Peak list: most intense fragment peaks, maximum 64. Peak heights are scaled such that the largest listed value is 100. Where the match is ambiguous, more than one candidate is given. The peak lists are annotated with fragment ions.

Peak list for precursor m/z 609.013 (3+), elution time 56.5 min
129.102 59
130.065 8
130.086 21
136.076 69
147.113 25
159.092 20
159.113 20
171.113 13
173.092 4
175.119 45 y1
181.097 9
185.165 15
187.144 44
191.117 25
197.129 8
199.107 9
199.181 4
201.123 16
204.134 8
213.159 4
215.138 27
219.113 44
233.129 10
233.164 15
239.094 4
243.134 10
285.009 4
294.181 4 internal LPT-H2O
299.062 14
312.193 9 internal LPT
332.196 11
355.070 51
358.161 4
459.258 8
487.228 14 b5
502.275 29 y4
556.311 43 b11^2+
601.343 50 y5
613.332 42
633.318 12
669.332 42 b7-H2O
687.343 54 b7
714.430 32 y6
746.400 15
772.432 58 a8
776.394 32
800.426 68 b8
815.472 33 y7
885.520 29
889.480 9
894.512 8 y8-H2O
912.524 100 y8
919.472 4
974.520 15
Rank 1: GTRGDVTILPTLVVNNR [99%]
Mods: none
Formula: C78H137N25O25
Calculated monoisotopic mass: 1824.0217 Da
Explained intensity: 44%
Bond coverage: 9 of 16
Observed mass: 1824.017 Da

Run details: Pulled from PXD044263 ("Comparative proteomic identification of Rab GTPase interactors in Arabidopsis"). The analysed material came from Arabidopsis thaliana. The sample: strain: Col-0; material: roots; treatment: naphthyl acetic acid; dose: 5 µM; time: 3 days after treatment (17 days growth); medium: 0.3x Murashige and Skoog, 1% sucrose, liquid; extract: anti-GFP co-immunoprecipitation of crosslinked microsomes. The sample was digested using trypsin. Run on Q Exactive.